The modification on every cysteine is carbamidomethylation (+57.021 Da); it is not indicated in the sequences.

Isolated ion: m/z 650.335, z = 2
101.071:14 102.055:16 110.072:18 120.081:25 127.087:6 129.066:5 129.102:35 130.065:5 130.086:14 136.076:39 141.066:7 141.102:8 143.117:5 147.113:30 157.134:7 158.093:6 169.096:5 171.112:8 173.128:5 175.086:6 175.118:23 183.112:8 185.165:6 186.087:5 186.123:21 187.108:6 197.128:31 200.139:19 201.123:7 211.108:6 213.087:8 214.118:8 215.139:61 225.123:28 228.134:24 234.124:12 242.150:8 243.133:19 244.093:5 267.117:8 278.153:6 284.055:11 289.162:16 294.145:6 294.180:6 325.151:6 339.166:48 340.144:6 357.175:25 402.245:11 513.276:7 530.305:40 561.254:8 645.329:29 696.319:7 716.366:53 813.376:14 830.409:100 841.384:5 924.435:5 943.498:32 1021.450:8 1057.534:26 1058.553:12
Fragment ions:
y_1 +R	175.12
y_2 +N	289.16
y_3 +L	402.25
y_4 +Q	530.31
y_5 +D	645.33
y_6 +A	716.37
y_7 +N	830.41
y_8 +L	943.50
y_9 +N	1057.53
b_2 +EL	243.13
b_3 +N	357.18
y_1-NH3	158.09
y_4-NH3	513.28
y_7-NH3	813.38
b_2-H2O	225.12
b_3-H2O	339.17
a_1	102.06
a_2	215.14
NA internal	186.09
LN-CO internal	200.14
LN internal	228.13
QL internal	242.15
DQ internal	244.09
Imm-Q	101.07
Top hit: ELNLNADQLNR [secure, 99%]
Elemental formula: C53H90N18O20; Matched intensity: 59%; Bonds covered: 9 of 10; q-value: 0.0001; Organism: Danio rerio; Precursor neutral mass: 1298.655 Da; Residues whose order the peaks leave open: E1-L2

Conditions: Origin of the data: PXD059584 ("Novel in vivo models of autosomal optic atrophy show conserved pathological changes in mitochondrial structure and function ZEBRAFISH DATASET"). Source species: Danio rerio. Sample conditions: material: larval heads. The protein sample was treated with trypsin for digestion. Instrument for these spectra: Q Exactive. These are deconvoluted peaks, so an ion of higher charge, the precursor included, can appear at its 1+ m/z.